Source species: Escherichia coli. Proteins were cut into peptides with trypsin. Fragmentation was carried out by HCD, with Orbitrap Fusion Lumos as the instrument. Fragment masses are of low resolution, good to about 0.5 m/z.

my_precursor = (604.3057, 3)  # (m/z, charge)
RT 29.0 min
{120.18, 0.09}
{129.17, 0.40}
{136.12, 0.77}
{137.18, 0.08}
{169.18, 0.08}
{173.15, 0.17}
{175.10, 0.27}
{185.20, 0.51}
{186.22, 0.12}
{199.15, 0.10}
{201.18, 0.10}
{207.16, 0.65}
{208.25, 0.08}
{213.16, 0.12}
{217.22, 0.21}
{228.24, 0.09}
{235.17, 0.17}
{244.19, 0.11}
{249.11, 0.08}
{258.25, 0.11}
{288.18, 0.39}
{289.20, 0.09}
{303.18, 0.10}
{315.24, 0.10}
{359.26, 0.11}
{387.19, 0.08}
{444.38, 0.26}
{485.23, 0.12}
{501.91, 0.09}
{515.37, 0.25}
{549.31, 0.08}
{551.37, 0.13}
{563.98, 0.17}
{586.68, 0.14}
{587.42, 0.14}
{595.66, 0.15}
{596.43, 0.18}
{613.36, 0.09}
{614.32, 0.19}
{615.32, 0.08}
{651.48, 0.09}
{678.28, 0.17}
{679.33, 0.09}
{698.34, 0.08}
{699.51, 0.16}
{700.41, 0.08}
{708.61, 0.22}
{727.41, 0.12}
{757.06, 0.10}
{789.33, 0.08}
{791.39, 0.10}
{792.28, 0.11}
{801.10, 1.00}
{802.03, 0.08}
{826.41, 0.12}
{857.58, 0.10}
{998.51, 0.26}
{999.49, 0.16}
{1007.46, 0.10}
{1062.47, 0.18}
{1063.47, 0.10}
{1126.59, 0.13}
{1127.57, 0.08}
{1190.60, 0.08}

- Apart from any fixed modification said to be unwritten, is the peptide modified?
  Yes: oxidation on M13.

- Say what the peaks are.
  136.12 is immonium Y, 175.10 is y1, 207.16 is a2, 235.17 is b2, 288.18 is y2, 387.19 is y6-H2O++, 501.91 is b10-H2O++, 549.31 is y4, 595.66 is y10++, 678.28 is y5, 679.33 is y5 iso1, 791.39 is y6, 1062.47 is y9, 1063.47 is y9 iso1, 1190.60 is y10

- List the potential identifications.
    AYSEAVKGDVLEM[Oxidation]NIR (99%)

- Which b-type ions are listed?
  b2.